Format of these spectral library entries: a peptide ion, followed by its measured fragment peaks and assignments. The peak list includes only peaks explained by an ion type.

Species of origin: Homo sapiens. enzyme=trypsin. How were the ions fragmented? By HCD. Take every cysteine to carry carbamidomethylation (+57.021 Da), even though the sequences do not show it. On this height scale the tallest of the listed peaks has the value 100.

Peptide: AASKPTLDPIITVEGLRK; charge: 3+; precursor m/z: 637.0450
143.08, 9 = b2
147.11, 11 = y1
401.74, 8 = y7^2
427.22, 26 = internal PTLD
441.24, 18 = b9^2
473.32, 27 = y4
602.36, 44 = y5
669.39, 6 = b7
701.43, 34 = y6
766.41, 10 = b8-H2O
776.46, 19 = y14^2
776.96, 23 = y14^2 13C
784.42, 78 = b8
802.48, 100 = y7
881.47, 14 = b9
915.56, 65 = y8
994.56, 44 = b10
1107.64, 4 = b11
1240.73, 5 = y11
Certainty: 0.99